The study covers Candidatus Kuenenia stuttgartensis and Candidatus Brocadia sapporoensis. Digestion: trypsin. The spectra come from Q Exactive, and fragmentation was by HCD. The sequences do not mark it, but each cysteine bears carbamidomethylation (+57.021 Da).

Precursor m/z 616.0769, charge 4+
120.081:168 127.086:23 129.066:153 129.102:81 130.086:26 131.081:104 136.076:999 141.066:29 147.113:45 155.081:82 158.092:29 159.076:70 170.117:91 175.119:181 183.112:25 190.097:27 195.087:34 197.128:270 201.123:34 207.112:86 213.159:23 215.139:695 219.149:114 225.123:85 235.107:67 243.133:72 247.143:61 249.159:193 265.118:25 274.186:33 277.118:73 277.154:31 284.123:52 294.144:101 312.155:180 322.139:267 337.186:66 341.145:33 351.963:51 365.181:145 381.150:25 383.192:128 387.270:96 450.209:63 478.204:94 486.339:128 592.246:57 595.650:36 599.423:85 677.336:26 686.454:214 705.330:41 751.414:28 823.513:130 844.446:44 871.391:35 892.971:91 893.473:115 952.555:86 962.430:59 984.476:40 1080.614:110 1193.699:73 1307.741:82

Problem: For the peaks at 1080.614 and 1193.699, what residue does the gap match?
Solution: The distance between the peaks is 113.085, which fits the residue mass of leucine or isoleucine (L/I), 113.084.

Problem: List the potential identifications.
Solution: EISAYIPGEGHNLQEHSIVLVR, 0.99

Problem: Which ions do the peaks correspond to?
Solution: 175.119 y1, 274.186 y2, 387.270 y3, 486.339 y4, 599.423 y5, 686.454 y6, 823.513 y7, 952.555 y8, 1080.614 y9, 1193.699 y10, 1307.741 y11, 751.414 y13^2, 844.446 y15^2, 892.971 y16^2, 595.650 y16^3, 243.133 b2, 158.092 y1-NH3, 225.123 b2-H2O, 312.155 b3-H2O, 383.192 b4-H2O, 215.139 a2, 127.086 PG-CO internal, 131.081 SA-CO internal, 141.066 SA-H2O internal, 155.081 PG internal, 159.076 SA internal, 183.112 IS-H2O internal, 195.087 GH internal, 201.123 IS internal, 207.112 AY-CO internal, 213.159 IV internal, 235.107 AY internal, 249.159 YI-CO internal, 277.154 YI internal, 284.123 PGE internal, 322.139 SAY internal, 341.145 PGEG internal, 381.150 GEGH internal, 478.204 PGEGH internal, 592.246 PGEGHN internal, 136.076 immonium Y, 893.473 y16^2 M+1